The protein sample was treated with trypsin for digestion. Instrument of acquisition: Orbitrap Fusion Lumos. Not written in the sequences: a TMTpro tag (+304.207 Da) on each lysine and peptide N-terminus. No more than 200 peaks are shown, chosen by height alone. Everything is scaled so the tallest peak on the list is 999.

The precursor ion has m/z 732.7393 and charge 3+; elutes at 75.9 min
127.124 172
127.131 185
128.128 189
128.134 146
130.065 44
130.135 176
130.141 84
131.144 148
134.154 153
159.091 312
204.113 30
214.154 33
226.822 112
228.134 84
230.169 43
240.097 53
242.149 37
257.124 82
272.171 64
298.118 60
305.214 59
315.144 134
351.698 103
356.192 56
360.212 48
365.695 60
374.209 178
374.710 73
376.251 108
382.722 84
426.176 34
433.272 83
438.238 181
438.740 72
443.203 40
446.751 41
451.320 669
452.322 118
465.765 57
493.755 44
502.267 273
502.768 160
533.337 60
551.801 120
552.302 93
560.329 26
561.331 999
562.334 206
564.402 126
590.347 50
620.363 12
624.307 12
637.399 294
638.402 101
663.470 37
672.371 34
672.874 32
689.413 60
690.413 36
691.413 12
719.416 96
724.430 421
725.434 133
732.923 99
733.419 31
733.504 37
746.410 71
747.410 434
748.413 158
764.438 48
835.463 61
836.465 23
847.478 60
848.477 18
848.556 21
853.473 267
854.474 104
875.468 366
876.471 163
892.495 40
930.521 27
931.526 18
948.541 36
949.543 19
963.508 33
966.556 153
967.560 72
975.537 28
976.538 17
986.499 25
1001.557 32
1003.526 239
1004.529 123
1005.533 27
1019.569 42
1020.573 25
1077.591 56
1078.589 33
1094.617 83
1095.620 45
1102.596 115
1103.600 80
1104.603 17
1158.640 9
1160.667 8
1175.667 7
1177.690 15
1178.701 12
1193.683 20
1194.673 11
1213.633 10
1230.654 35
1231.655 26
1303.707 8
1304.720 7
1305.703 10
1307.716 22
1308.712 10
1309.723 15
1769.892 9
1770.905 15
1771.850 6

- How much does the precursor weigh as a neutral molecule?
  First m/z − 1.00728, then × 3: 2195.196 Da.

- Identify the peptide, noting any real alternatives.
  AGQWQQVQLESWK
Chance of being right: 99%

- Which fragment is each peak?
  561.331: b3; 451.320: y1; 747.410: b4; 724.430: y3; 875.468: b5; 159.091: immonium W; 637.399: y2; 853.473: y4; 1003.526: b6; 562.334: b3 M+1; 128.128: reporter ion; 127.131: reporter ion; 130.135: reporter ion; 127.124: reporter ion; 876.471: b5 M+1; 748.413: b4 M+1; 134.154: reporter ion; 966.556: y5; 131.144: reporter ion; 128.134: reporter ion; 315.144: int. QW; 725.434: y3 M+1; 1004.529: b6 M+1; 452.322: y1 M+1; 1102.596: b7; 376.251: b1; 854.474: y4 M+1; 638.402: y2 M+1; 719.416: a4; 228.134: int. QV; 130.141: reporter ion; 1094.617: y6; 433.272: b2; 257.124: int. QQ; 1103.600: b7 M+1; 967.560: y5 M+1; 835.463: y4-H2O; 847.478: a5; 533.337: a3; 305.214: whole tag; 356.192: int. QQV; 1077.591: y6-NH3; 1095.620: y6 M+1; 443.203: int. QWQ; 242.149: int. QL; 948.541: y5-H2O; 1230.654: b8; 1078.589: y6-NH3 M+1; 214.154: int. QL-CO; 975.537: a6; 1005.533: b6 M+2; 1231.655: b8 M+1; 986.499: b6-NH3; 836.465: y4-H2O M+1; 1193.683: y7; 949.543: y5-H2O M+1; 848.477: a5 M+1; 976.538: a6 M+1; 1104.603: b7 M+2; 1213.633: b8-NH3; 1175.667: y7-H2O